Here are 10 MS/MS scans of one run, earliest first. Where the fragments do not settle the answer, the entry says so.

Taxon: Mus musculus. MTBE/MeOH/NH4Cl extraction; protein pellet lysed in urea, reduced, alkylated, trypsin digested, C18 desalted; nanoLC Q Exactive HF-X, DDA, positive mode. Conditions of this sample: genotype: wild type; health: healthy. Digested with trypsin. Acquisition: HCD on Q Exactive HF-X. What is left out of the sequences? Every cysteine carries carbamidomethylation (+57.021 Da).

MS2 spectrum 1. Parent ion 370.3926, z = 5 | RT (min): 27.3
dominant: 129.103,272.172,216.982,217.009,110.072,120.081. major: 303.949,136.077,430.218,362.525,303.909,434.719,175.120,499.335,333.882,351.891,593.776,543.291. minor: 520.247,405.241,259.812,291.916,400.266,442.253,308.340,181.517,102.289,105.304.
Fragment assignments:
- y1 +R, 175.120
- y2 +P, 272.172
- y3 +K, 400.266
- y4 +V, 499.335
- y6 2+ +FY, 405.241
- b9 2+, 520.247
- b10 2+ +F, 593.776
- imm(H), 110.072
- imm(F), 120.081
- imm(Y), 136.077
Peptide: LHSQHANNHFYVKPR (0.75)

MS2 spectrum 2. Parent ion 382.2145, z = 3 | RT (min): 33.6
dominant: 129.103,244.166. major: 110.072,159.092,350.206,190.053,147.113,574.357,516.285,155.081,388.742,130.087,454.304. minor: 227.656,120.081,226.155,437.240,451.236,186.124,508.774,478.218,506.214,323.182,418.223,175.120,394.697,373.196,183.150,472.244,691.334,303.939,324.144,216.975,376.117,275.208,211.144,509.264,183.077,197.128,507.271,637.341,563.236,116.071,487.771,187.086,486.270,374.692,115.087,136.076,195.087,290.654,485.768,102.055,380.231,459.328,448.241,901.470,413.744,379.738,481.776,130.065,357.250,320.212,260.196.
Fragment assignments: no ion series assigned
Peptide: not identified

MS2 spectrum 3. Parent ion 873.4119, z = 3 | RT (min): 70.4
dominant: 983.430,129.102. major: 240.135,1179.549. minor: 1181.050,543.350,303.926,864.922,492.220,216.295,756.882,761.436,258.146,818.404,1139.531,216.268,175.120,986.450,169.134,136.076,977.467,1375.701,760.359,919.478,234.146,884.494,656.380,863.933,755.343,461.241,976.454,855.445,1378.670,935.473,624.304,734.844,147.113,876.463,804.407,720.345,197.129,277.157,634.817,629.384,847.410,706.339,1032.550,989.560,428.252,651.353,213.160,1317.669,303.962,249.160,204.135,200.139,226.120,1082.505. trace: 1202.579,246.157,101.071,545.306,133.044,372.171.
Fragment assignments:
- y1 +K, 147.113
- y2 +G, 204.135
- y4 +QE, 461.241
- y5 +Y, 624.304
- y6 +M, 755.343
- y8 +PM, 983.430
- y8 2+, 492.220
- y9 +V, 1082.505
- y10 +P, 1179.549
- y17 2+, 977.467
- y20 2+ +PFY, 1181.050
- b2 +KE, 258.146
- b12 2+, 720.345
- b14 2+ +PV, 818.404
- y1-H2O, 129.102
- b2-H2O, 240.135
- b13-NH3 2+, 760.359
- imm(Q), 101.071
- imm(C(cam)), 133.044
- imm(Y), 136.076
Peptide: KEPFYKVDGQSCPVPMMYQEGK (0.90)

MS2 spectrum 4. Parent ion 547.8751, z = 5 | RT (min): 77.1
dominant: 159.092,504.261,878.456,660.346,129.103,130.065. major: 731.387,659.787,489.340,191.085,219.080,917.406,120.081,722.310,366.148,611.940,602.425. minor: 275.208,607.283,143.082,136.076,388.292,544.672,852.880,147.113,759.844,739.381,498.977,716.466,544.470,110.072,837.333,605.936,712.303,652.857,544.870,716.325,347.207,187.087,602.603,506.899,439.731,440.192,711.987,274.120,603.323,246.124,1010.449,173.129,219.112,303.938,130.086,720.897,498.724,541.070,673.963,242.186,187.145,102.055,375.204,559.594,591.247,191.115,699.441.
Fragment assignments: no ion series assigned
Peptide: not identified

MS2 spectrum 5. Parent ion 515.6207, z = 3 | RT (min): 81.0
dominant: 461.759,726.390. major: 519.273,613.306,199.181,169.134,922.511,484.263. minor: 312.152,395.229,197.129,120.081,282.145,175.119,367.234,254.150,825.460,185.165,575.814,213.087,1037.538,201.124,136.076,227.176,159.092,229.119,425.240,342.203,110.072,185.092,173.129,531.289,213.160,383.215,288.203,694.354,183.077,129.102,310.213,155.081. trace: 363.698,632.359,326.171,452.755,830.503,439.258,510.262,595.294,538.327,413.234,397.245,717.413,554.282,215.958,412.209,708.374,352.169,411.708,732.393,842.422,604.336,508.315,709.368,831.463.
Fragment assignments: no ion series assigned
Peptide: no confident match

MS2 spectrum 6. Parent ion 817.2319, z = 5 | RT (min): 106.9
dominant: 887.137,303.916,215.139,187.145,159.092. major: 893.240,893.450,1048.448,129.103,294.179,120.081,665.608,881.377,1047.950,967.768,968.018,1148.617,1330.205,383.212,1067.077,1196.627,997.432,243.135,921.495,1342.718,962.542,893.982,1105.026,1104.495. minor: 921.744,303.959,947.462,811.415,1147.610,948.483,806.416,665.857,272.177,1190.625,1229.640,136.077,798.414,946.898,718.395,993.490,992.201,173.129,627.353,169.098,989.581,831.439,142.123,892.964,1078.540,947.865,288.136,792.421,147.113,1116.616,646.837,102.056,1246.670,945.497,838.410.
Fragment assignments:
- y1 +K, 147.113
- y2 +F, 294.179
- y7, 838.410
- y10 +PVL, 1147.610
- y10 3+, 383.212
- y18 2+, 1067.077
- y19 2+ +V, 1116.616
- y20 2+ +C, 1196.627
- y23 2+ +PAV, 1330.205
- y23 3+, 887.137
- b2 +IT, 215.139
- y1-H2O, 129.103
- b12-H2O 2+, 646.837
- a2, 187.145
- imm(E), 102.056
- imm(F), 120.081
- imm(Y), 136.077
- imm(W), 159.092
Peptide: ITWLAESTHALSIPAVCVTYEHLITKPVLGKDEDFK (0.90)

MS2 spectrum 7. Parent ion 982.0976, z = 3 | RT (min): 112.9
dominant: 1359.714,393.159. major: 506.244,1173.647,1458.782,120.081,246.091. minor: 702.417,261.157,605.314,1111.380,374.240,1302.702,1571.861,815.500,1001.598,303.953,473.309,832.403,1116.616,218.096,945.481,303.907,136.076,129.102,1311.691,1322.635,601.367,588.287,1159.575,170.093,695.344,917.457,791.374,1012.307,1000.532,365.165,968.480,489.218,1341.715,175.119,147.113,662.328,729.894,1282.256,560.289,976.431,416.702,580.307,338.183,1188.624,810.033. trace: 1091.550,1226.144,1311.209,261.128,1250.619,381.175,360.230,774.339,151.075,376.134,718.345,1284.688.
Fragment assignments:
- y1 +R, 175.119
- y2 +Y, 338.183
- y4 +IE, 580.307
- y5 +D, 695.344
- y6 +H, 832.403
- y6 2+, 416.702
- y7 +L, 945.481
- y9 +DV, 1159.575
- y10 +Y, 1322.635
- y15 2+, 917.457
- b7, 1012.307
- b8 +V, 1111.380
- prec-NH3 3+, 976.431
- imm(Y), 136.076
Peptide: CRMECCDVPAETLYDVLHDIEYR (0.90)
Probable second peptide in the scan: NMFLVGEGDSVITQVLNK, 2+, precursor 982.51. Ions: y1 147.113, b2 246.091, y2 261.157, y3 374.240, b3 393.159, y4 473.309, b4 506.244, y5 601.367, b5 605.314, y6 702.417, b7 791.374, y7 815.500, y9 1001.598, y11 1173.647, y13 1359.714, y14 1458.782, y15 1571.861

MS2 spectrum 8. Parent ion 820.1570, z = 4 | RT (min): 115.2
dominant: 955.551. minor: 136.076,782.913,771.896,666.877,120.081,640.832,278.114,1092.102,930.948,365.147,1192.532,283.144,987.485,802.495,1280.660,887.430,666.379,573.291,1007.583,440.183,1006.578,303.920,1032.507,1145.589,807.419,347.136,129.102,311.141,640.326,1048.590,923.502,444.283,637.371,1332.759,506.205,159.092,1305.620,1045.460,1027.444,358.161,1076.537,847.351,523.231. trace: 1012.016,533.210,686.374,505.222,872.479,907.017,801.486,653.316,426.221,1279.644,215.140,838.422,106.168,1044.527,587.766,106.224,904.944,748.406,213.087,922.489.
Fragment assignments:
- y3 +HNR, 426.221
- y4 +F, 573.291
- y5 +I, 686.374
- y7 +SV, 872.479
- y8 +C, 1032.507
- y9 +I, 1145.589
- y13 2+, 771.896
- y14 2+ +A, 807.419
- y15 2+ +C, 887.430
- y16 2+ +S, 930.948
- y17 2+ +L, 987.485
- b10-NH3, 1027.444
- b11-NH3 2+, 587.766
- internal CSV, 347.136
- imm(F), 120.081
Peptide: KANGSLCDPTFILSCAPSNVICSVIFHNR (0.90)

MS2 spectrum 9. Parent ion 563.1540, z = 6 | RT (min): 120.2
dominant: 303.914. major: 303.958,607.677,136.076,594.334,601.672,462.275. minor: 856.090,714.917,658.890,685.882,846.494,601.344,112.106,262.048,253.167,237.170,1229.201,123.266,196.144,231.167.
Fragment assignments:
- y10 2+, 594.334
- y12 2+ +LK, 714.917
- b9 2+, 462.275
- b13 2+, 685.882
- b2-NH3, 253.167
- imm(Y), 136.076
Peptide: LRPKGGSQVYIGNALEYVLKNIFQRPLGSR (0.60)

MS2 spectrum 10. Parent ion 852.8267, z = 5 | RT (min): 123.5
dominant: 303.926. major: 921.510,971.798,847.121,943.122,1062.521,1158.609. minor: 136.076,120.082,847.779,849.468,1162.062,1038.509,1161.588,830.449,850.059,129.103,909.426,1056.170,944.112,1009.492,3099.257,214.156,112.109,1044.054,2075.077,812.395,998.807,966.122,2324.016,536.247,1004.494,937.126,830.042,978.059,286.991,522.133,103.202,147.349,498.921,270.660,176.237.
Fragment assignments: no ion series assigned
Peptide: unknown